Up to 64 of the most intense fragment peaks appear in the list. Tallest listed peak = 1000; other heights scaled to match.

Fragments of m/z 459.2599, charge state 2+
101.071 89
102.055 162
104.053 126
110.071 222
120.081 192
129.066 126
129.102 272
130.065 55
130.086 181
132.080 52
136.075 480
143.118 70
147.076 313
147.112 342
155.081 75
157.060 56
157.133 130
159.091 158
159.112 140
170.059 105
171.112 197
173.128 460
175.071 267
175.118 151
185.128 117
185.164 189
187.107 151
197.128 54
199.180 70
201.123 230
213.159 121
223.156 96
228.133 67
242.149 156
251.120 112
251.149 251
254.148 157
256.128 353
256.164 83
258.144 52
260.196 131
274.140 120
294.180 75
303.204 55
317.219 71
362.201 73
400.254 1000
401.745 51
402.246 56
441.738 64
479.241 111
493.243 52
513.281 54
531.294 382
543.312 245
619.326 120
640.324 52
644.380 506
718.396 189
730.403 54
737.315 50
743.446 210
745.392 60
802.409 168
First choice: SSVLMPGVK (99%)
Mods: none
Monoisotopic mass: 916.5052 Da
Share of listed intensity explained: 41%
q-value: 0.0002
Explained peaks: y1 = 147.112, y3 = 303.204, y4 = 400.254, y5 = 531.294, y6 = 644.380, y7 = 743.446, b2 = 175.071, b3 = 274.140, y1-18 = 129.102, y1-17 = 130.086, b2-18 = 157.060, b3-18 = 256.128, a2 = 147.076, int PGV = 254.148, M immonium = 104.053
Apparently also in the isolation window: HLPMYDEMSQK (3+, m/z 460.21): b2 = 251.149, y3 = 362.201, b4 = 479.241, y4 = 493.243, y6 = 737.315

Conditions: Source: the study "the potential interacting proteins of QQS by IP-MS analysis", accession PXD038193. Organism: Arabidopsis thaliana. Peptides were generated by digestion with trypsin. Data were collected with HCD fragmentation on LTQ.